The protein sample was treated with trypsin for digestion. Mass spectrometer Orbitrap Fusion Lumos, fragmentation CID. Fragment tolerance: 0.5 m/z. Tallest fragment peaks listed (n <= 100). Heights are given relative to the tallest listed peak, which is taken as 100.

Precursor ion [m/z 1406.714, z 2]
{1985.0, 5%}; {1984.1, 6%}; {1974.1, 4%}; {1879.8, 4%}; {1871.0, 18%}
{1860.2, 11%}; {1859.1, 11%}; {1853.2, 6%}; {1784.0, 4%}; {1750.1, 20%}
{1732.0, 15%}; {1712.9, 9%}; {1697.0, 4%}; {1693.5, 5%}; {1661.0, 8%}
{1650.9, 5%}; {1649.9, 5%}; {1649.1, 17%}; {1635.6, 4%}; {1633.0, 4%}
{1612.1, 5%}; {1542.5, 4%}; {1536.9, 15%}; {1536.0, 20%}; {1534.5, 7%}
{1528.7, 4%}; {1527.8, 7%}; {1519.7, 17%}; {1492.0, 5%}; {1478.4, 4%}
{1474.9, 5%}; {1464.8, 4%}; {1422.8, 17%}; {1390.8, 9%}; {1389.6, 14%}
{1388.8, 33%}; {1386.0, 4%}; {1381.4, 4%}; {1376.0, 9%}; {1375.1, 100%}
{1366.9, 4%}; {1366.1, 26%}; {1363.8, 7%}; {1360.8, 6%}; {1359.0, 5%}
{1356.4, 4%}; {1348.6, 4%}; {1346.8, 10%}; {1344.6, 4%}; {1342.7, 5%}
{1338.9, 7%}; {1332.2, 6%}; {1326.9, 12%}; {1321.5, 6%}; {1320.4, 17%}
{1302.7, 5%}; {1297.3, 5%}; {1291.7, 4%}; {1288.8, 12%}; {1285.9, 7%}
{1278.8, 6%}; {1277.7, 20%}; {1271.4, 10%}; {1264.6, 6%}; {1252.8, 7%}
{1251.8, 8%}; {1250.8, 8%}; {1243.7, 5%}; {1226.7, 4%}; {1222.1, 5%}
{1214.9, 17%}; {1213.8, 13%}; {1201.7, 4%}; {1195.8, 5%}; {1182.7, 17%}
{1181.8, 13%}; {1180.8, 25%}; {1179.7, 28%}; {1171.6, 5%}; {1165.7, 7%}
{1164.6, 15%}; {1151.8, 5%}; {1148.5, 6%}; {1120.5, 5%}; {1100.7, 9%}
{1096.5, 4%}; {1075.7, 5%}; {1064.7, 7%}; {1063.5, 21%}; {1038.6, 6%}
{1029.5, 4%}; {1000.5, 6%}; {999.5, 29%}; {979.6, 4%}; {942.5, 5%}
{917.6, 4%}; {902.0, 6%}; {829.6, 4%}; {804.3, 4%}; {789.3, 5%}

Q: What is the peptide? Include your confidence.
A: GVEVPHPLISANAHIITPYHQTM(+15.99)DR (firm)

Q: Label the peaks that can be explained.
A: 1063.5: y8+; 1164.6: y9+; 1277.7: y10+; 1527.8: y12+; 1712.9: y14+; 1784.0: y15+; 1871.0: y16+; 1984.1: y17+; 829.6: b8+; 1100.7: b11+; 1285.9: b13+; 1422.8: b14+; 1536.0: b15+; 1649.1: b16+; 1750.1: b17+; 1732.0: b17-H2O+; 1214.9: b12+ or y21++; 1064.7: y8+ iso1; 1165.7: y9+ iso1; 1278.8: y10+ iso1; 1528.7: y12+ iso1; 1536.9: b15+ iso1; 1649.9: b16+ iso1; 1985.0: y17+ iso1

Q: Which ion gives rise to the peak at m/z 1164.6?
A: The identity of the m/z 1164.6 peak is y9+: the last 9 residues (TPYHQTMDR), charge 1+.

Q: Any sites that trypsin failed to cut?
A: No site was missed.